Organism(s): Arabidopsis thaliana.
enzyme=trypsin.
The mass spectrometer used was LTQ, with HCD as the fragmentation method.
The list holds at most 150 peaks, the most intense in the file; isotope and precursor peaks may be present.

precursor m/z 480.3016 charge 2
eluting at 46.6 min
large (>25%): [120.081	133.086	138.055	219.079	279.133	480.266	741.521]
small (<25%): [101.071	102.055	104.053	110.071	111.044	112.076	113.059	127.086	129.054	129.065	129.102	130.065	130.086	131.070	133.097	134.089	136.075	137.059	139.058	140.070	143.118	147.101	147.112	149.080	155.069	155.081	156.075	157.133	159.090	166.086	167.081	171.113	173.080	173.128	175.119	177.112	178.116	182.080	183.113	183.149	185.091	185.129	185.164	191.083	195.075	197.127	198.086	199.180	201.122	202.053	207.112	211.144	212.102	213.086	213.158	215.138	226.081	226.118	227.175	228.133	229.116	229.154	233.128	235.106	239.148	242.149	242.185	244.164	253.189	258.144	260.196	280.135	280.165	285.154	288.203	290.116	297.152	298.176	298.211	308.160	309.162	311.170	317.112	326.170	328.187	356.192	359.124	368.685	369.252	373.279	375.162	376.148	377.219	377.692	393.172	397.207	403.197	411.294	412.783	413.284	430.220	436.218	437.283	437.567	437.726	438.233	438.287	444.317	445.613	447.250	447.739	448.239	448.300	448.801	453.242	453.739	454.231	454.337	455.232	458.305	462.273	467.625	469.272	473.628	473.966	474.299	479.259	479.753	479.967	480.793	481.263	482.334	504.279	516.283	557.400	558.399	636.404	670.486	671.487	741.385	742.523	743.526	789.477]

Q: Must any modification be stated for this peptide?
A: Yes, this peptide has oxidation on M2.

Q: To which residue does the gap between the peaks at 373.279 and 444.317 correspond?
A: Difference 71.038, in line with alanine (A) (residue mass 71.037).

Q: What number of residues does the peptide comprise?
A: A total of 9 residues.

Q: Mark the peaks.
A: 147.112 y1 +K, 260.196 y2 +L, 373.279 y3 +L, 444.317 y4 +A, 557.400 y5 +I, 670.486 y6 +L, 741.521 y7 +A, 219.079 b2 +AM[Oxidation], 290.116 b3 +A, 403.197 b4 +L, 516.283 b5 +I, 129.102 y1-H2O, 130.086 y1-NH3, 242.185 y2-H2O, 155.081 b2-CH4SO, 226.118 b3-CH4SO, 636.404 b7-CH4SO, 191.083 a2, 448.300 prec-CH4SO++, 104.053 immonium M, 448.801 prec-CH4SO++ iso1, 558.399 y5 iso1, 671.487 y6 iso1, 742.523 y7 iso1, 743.526 y7 iso2

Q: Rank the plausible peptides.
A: AM[Oxidation]ALIALLK
Confidence: near certain

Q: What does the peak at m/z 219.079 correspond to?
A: m/z 219.079 = b2; the first 2 residues (AM), charge 1+.

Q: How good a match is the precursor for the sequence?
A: Computed m/z 480.3015, giving +0.1 ppm error.